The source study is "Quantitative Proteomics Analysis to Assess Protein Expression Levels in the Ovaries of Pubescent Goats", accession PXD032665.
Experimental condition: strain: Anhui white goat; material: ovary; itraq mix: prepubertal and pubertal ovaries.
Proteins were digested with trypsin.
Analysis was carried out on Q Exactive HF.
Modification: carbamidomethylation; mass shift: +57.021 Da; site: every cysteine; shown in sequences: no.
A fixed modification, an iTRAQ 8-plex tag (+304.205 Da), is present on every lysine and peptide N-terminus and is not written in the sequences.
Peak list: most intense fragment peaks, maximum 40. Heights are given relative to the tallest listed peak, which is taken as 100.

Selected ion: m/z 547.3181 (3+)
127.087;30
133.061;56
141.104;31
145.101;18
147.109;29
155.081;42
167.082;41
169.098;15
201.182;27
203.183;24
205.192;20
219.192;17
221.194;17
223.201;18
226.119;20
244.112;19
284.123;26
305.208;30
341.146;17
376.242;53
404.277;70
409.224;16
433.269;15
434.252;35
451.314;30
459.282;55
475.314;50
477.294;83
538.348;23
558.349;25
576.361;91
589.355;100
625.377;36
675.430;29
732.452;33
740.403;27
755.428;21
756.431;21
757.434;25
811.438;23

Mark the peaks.
y1 at 451.314, y2 at 538.348, y3 at 625.377, y4 at 740.403, y5 at 811.438, b2 at 477.294, b3 at 576.361, b4 at 675.430, b5 at 732.452, b2-H2O at 459.282, b3-H2O at 558.349, int GPA at 226.119, int PAD at 284.123, cleaved tag at 305.208

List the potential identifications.
ATVVGPADSSK
Confidence in the match: 0.99

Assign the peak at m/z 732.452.
The m/z 732.452 peak is b5, meaning the first 5 residues (ATVVG), charge 1+.

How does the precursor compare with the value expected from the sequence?
The theoretical m/z is 547.3207, which gives an error of -4.7 ppm.

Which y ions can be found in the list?
y1, y2, y3, y4 and y5.

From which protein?
Protein RRP5 homolog (PDCD11, A0A8C2R1B4), residues 1223 to 1233.